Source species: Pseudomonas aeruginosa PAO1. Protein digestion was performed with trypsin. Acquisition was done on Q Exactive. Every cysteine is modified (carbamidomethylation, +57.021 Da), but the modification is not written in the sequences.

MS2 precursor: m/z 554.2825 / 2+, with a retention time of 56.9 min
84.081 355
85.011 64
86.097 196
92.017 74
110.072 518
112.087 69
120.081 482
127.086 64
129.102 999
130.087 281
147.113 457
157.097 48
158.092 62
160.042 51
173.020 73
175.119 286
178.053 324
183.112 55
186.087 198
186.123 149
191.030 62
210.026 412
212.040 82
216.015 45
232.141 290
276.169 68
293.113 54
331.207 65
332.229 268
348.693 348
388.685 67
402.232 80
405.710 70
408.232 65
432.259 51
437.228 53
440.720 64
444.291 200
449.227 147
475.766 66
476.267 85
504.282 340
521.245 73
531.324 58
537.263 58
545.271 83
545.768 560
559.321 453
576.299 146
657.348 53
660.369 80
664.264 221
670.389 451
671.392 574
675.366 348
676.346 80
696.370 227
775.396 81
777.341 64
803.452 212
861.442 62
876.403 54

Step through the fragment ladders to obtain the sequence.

Given a precursor m/z of 554.2825 and a charge of 2+, the neutral mass equals 1106.550 Da.

Series: y; read from: C-terminus; start: water plus a proton (19.018):
y1 175.119: +156.101 = R
y2 232.141: +57.022 = G
y3 331.207: +99.066 = V
y4 444.291: +113.084 = L/I
y5 559.321: +115.030 = D
y6 696.370: +137.049 = H
From the final y ion to the whole peptide (MH+): 411.19 = a stretch of undetermined residues

Start at 1.007 (a proton) and follow the b series from the N-terminus:
b 664.264: +663.257 = a stretch of undetermined residues
b 777.341: +113.077 = L/I
From the final b ion to the whole peptide (MH+ minus water): 312.21 = perhaps R + R

Sequence with mass gaps: (411.19 Da)HDLVGR. L is written for L/I.

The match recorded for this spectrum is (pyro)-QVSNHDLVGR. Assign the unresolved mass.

- (pyro)-QVSN: calculated 411.175, observed 411.19
Whole peptide: calculated 1106.547 Da, measured 1106.550.

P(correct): 0.99
Ion assignments:
immonium L/I 86.097
immonium H 110.072
immonium R-NH3 112.087
y1-NH3 158.092
y1 175.119
a2 183.112
y2 232.141
y3 331.207
y6 2+ 348.693
y7 2+ 405.710
y8-NH3 2+ 440.720
y4 444.291
y8 2+ 449.227
p-H2O 2+ 545.271
p-NH3 2+ 545.768
y5 559.321
b6 664.264
y6 696.370
b7 777.341
Probably mixed in: VGFKVEDGKK [z=2] - y1 147.113, b2 157.097, y3 332.229, b4 432.259, b5 531.324, y5 576.299, b6 660.369, y6 675.366, b7 775.396